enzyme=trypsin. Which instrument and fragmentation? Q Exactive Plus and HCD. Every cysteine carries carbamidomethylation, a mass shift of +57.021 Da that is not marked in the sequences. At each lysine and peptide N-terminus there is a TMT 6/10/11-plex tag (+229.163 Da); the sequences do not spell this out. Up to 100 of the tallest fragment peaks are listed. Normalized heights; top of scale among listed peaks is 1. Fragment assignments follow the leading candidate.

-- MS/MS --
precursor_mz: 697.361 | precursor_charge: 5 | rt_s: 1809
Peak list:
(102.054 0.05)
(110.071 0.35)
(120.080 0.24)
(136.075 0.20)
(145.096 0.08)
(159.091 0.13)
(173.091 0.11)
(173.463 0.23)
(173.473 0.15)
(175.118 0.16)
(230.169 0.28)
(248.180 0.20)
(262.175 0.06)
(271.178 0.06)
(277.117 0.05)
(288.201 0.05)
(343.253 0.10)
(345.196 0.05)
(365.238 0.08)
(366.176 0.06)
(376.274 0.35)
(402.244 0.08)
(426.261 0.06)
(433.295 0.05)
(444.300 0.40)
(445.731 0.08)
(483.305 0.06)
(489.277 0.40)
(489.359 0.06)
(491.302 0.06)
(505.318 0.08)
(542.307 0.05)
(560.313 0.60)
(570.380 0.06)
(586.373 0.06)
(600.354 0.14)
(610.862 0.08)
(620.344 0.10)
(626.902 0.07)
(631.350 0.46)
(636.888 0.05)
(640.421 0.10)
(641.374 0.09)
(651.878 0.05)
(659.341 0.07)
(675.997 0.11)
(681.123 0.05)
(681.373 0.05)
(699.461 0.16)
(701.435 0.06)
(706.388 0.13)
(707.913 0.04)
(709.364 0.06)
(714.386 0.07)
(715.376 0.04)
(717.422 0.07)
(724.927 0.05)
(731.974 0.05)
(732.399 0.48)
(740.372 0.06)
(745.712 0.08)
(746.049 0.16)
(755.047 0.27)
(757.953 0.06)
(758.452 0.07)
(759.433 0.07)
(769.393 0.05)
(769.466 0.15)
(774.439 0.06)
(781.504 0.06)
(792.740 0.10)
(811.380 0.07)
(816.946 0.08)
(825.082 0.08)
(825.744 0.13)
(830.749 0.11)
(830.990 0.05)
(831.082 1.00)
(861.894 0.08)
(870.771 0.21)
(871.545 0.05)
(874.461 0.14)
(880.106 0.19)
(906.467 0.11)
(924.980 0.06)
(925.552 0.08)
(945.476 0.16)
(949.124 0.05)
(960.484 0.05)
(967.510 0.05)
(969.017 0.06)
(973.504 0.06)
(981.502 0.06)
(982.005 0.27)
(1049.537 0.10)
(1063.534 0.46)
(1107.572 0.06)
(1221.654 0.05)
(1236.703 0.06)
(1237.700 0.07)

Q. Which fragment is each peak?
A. y1 +R = 175.118, y2 +L = 288.201, y3 +N = 402.244, y4 +S = 489.277, y5 +A = 560.313, y6 +A = 631.350, y7 +T = 732.399, y10 +DFI = 1107.572, b1 +L = 343.253, b2 +T = 444.300, b4 +PV = 640.421, b5 +E = 769.466, b9^2 = 759.433, b10^2 +D = 816.946, b11^2 +D = 874.461, b12^2 +T = 924.980, b13^2 +N = 982.005, b14^2 +Y = 1063.534, b15^3 +H = 755.047, b16^3 +I = 792.740, b17^3 +D = 831.082, b18^3 +F = 880.106, y2-NH3 = 271.178, y5-H2O = 542.307, y7-H2O = 714.386, y7-NH3 = 715.376, internal-TA-CO = 145.096, internal-TA = 173.091, internal-EF = 277.117, internal-HID = 366.176, imm. E = 102.054, imm. H = 110.071, imm. F = 120.080, imm. Y = 136.075, tag ion = 230.169

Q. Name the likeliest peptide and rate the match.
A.
#1 LTPVEFEKDDDTNYHIDFITAASNLR: 0.99

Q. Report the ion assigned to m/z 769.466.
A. The peak at m/z 769.466 is the ion b5, which here means the first 5 residues (LTPVE), charge 1+.